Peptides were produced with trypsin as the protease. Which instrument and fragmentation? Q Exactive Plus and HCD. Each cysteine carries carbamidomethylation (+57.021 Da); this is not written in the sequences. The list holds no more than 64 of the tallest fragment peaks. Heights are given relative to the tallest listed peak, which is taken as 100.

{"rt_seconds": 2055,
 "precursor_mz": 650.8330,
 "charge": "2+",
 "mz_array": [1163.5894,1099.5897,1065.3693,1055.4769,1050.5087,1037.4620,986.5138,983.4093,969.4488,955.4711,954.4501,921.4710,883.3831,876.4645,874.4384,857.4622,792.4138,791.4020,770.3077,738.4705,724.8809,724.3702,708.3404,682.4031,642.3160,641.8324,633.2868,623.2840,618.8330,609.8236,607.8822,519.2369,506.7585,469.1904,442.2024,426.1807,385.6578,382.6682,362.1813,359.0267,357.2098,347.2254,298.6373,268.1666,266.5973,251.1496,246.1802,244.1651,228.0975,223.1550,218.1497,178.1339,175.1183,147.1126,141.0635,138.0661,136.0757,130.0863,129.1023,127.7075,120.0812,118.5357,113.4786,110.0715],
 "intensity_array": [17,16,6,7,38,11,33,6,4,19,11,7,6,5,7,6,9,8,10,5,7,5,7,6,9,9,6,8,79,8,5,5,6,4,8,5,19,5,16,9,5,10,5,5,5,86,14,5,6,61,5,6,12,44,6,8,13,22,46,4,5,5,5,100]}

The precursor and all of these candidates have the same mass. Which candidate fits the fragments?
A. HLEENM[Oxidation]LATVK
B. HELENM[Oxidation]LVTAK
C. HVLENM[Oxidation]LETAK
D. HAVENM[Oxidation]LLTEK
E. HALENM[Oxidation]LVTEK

It is A, HLEENM[Oxidation]LATVK.

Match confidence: confident
Matched peaks:
ion	m/z
immonium H	110.0715
y1-H2O	129.1023
y1-NH3	130.0863
y1	147.1126
a2	223.1550
y2	246.1802
b2	251.1496
y3	347.2254
b3-H2O	362.1813
b6(2+)	385.6578
b7(2+)	442.2024
b9-H2O(2+)	519.2369
p-CH4SO(2+)	618.8330
b5	623.2840
p-H2O(2+)	641.8324
p-NH3(2+)	642.3160
b6	770.3077
y7	792.4138
b7	883.3831
y8	921.4710
b8	954.4501
y9-CH4SO	986.5138
b9-H2O	1037.4620
y9	1050.5087
b9	1055.4769
y10-CH4SO	1099.5897
y10	1163.5894